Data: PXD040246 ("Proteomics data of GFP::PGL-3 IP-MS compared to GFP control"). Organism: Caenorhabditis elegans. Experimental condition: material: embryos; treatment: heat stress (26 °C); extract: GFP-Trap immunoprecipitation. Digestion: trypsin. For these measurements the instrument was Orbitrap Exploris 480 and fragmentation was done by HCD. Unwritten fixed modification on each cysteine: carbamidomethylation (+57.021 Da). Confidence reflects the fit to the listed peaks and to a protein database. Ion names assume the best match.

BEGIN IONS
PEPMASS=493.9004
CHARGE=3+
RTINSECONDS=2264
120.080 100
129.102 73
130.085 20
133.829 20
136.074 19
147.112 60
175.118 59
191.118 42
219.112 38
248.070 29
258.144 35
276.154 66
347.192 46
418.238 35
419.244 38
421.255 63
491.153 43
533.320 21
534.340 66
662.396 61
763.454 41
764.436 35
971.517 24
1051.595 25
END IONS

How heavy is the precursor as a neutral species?
1478.679 Da, obtained as 3 × (m/z − 1.00728).

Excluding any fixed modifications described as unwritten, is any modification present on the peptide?
Nope.

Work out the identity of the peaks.
175.118 -> y1 | 421.255 -> y3 | 534.340 -> y4 | 662.396 -> y5 | 248.070 -> b2 | 491.153 -> b4 | 120.080 -> imm. F

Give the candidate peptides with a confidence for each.
- SCENPETQLFVR: 0.99

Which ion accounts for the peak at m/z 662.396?
m/z 662.396 is y5: the last 5 residues (QLFVR), charge 1+.

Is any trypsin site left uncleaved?
No site was missed.